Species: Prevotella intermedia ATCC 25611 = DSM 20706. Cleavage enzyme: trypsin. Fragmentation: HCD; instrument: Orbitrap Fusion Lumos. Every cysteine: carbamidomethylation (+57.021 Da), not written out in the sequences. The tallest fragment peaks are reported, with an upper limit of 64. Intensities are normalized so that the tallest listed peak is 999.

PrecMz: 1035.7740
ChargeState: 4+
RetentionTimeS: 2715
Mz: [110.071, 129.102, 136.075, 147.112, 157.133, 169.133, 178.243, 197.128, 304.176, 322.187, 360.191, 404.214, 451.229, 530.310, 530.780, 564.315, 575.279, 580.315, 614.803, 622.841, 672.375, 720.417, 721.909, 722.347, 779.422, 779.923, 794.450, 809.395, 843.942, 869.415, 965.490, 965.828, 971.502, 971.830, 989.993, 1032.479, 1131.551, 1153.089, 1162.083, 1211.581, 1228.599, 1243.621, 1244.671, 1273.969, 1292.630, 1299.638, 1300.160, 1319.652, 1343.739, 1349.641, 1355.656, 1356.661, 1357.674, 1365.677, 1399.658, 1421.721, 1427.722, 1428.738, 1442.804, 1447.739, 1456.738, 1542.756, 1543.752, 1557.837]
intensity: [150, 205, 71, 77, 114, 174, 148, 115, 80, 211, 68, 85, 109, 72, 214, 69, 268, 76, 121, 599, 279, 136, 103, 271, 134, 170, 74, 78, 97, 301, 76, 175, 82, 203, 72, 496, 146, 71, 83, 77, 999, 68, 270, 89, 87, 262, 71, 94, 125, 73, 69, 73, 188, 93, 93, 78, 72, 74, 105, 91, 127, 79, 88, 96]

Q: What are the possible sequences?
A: ALHEIRPIQADVVDENTYKEYLDKAPVYFFGNGAEK - confident, 99%

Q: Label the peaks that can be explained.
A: 1228.599 y11, 622.841 b11++, 1032.479 y9, 869.415 y8, 672.375 b12++, 722.347 y7, 1244.671 b11, 575.279 y6, 1299.638 y12, 322.187 b3, 129.102 y1-H2O, 971.830 b25+++ M+1, 169.133 internal PV-CO, 779.923 b14++ M+1, 110.071 immonium H, 1131.551 y10, 720.417 b6, 779.422 b14++, 1456.738 b25++, 1343.739 b12, 614.803 y11++, 197.128 internal PV, 157.133 a2, 451.229 b4, 1442.804 b13, 721.909 b13++, 843.942 b15++, 1557.837 b14, 1447.739 b25-H2O++, 1543.752 y14 M+1, 404.214 y4, 971.502 b25+++, 304.176 b3-H2O, 1542.756 y14, 1211.581 y11-NH3, 147.112 y1, 1349.641 y23++, 1427.722 y13, 136.075 immonium Y, 564.315 b5, 360.191 internal PVY

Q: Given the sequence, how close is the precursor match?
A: theoretical_mz=1035.7733; error=+0.7 ppm.